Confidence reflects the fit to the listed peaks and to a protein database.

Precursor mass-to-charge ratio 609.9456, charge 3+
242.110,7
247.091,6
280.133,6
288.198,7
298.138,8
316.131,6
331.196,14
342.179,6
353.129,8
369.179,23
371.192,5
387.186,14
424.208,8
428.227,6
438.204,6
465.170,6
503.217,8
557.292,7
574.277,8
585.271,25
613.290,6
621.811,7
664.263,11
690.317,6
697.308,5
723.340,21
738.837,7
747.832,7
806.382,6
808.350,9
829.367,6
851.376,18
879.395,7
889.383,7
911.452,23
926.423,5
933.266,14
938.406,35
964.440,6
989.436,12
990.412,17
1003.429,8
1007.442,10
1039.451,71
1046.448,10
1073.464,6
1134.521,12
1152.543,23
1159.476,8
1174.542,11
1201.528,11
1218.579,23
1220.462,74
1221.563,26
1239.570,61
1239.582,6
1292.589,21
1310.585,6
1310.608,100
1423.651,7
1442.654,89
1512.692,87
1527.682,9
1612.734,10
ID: ESVAMASLTSEHESHGR (confidence 99%)
Mods: none | Theoretical neutral mass: 1826.8217 Da | Mass error: -3.7 ppm | Intensity explained: 50% | Organism: Mus musculus
Assignments:
y5: 585.271
y7: 851.376
y8: 938.406
y9: 1039.451
y10: 1152.543
y11: 1239.570
y12: 1310.608
y14: 1512.692
y15++: 806.382
b4: 387.186
y10-H2O: 1134.521
y11-H2O: 1221.563
y12-H2O: 1292.589
y13-H2O: 1423.651
y14-H2O++: 747.832
b3-H2O: 298.138
b4-H2O: 369.179
b12-H2O++: 613.290

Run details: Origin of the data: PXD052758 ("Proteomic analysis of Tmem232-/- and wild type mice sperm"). The analysed material came from Mus musculus. Experimental condition: material: sperm from caudal epididymis; time: 8 weeks old; multiplexed genotypes: Tmem232 knockout and wild type. Proteins were digested with trypsin. The mass spectrometer used for acquisition was timsTOF Pro. The peak lists were processed by MaxQuant, which moves fragments of known charge to their 1+ m/z.